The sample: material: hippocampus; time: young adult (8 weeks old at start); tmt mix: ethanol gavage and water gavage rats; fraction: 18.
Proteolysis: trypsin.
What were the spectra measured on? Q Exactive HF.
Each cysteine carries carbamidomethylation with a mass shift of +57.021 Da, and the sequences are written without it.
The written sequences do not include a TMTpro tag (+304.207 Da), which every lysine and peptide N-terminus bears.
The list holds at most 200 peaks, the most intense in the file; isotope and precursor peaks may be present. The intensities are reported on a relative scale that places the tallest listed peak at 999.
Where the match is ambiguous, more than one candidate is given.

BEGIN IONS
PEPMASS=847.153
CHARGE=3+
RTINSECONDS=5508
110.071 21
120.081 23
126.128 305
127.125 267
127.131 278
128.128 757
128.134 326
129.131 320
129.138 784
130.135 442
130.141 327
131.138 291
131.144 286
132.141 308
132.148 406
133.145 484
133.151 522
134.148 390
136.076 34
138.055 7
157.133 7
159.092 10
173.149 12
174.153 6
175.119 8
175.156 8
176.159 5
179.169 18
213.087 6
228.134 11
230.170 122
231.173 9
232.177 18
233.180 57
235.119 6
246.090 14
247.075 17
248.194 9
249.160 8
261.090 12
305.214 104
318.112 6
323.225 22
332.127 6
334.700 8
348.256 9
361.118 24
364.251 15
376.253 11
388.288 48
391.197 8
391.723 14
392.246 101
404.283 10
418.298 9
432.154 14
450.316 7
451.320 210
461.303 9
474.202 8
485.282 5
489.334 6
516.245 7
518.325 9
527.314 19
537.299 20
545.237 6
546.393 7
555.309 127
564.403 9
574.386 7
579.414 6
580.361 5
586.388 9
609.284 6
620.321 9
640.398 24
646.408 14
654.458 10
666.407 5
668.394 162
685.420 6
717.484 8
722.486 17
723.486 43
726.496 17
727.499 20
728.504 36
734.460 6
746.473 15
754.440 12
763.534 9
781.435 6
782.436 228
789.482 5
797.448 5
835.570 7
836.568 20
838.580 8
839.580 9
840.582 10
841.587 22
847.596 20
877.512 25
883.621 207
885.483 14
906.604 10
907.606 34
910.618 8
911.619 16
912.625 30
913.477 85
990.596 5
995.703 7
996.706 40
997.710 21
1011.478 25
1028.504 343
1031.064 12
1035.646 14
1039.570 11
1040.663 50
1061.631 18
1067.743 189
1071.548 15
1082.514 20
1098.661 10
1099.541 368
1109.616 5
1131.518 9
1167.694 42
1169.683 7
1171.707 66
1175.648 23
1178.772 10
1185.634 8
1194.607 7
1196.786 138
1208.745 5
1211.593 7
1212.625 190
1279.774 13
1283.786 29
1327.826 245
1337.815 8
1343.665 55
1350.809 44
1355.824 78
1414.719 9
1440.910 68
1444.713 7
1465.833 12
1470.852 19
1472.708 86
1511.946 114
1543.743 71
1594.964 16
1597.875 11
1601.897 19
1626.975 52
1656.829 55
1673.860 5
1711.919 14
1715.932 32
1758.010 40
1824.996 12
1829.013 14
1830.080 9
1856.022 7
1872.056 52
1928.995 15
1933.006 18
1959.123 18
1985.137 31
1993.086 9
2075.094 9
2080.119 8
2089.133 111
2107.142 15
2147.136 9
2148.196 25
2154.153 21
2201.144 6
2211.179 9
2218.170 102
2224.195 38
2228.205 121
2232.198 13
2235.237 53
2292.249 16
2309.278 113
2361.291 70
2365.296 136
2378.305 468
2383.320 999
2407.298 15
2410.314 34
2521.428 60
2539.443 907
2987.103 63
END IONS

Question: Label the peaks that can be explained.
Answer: 451.320 y1 +K | 883.621 y2 +K | 996.706 y3 +I | 1067.743 y4 +A | 1196.786 y5 +E | 1327.826 y6 +M | 1440.910 y7 +I | 1511.946 y8 +A | 1626.975 y9 +D | 1758.010 y10 +M | 1872.056 y11 +N | 1985.137 y12 +L | 2148.196 y13 +Y | 392.246 b1 +S | 555.309 b2 +Y | 668.394 b3 +L | 782.436 b4 +N | 913.477 b5 +M | 1028.504 b6 +D | 1099.541 b7 +A | 1212.625 b8 +I | 1343.665 b9 +M | 1472.708 b10 +E | 1543.743 b11 +A | 1656.829 b12 +I | 2089.133 b13 +K | 1178.772 y5-H2O | 537.299 b2-H2O | 1011.478 b6-NH3 | 1082.514 b7-NH3 | 1194.607 b8-H2O | 364.251 a1 | 527.314 a2 | 640.398 a3 | 754.440 a4 | 885.483 a5 | 1071.548 a7 | 1444.713 a10 | 2539.443 prec | 228.134 int(LN) | 246.090 int(NM) | 247.075 int(MD) | 261.090 int(ME) | 318.112 int(MDA) | 332.127 int(MEA) | 361.118 int(NMD) | 391.197 int(YLN) | 432.154 int(NMDA) | 474.202 int(LNMD) | 546.393 int(IK) | 746.473 int(EAIK) | 136.076 imm. Y | 305.214 tag ion | 126.128 reporter | 127.125 reporter | 127.131 reporter | 128.128 reporter | 128.134 reporter | 129.131 reporter | 129.138 reporter | 130.135 reporter | 130.141 reporter | 131.138 reporter | 131.144 reporter | 132.141 reporter | 132.148 reporter | 133.145 reporter | 133.151 reporter | 134.148 reporter | 997.710 y3 13C

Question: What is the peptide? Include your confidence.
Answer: SYLNMDAIMEAIKK (99%)

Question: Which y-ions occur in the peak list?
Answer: y1, y2, y3, y4, y5, y6, y7, y8, y9, y10, y11, y12 and y13.